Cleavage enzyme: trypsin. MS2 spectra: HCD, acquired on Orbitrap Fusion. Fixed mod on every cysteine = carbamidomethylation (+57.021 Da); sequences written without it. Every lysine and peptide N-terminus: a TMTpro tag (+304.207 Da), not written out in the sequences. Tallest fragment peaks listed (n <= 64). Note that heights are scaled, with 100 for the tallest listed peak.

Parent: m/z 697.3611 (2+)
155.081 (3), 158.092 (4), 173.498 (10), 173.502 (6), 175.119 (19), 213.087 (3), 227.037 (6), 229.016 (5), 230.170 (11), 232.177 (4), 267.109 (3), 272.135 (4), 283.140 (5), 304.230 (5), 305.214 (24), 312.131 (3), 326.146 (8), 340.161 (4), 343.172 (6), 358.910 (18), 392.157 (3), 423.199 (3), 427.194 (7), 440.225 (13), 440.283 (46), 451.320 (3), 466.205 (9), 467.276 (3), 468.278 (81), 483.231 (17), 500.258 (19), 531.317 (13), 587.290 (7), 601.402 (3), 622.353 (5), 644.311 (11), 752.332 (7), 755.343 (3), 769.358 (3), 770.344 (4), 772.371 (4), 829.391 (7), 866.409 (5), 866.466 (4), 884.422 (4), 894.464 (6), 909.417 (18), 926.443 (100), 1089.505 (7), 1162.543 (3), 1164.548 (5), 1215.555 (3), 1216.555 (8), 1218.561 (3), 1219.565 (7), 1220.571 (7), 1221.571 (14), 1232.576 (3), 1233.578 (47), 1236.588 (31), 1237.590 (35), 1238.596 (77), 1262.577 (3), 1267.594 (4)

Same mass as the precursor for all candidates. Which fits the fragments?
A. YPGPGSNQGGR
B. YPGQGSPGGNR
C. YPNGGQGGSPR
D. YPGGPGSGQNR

Option: B; peptide: YPGQGSPGGNR. Number of matched b and y ions: 6 for A, 10 for B, 4 for C and 6 for D.

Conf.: 99%
Ions assigned: PG internal 155.08, y1-NH3+ 158.09, y1+ 175.12, y2-NH3+ 272.14, PGQ internal 283.14, cleaved tag 305.21, PGGN internal 326.15, PGQG internal 340.16, PGQGS internal 427.19, a1+ 440.28, b1+ 468.28, y5-NH3+ 483.23, y5+ 500.26, y6+ 587.29, b3+ 622.35, y7+ 644.31, y8-NH3+ 755.34, y8+ 772.37, y9+ 829.39, a6+ 866.47, b6+ 894.46, y10-NH3+ 909.42, y10+ 926.44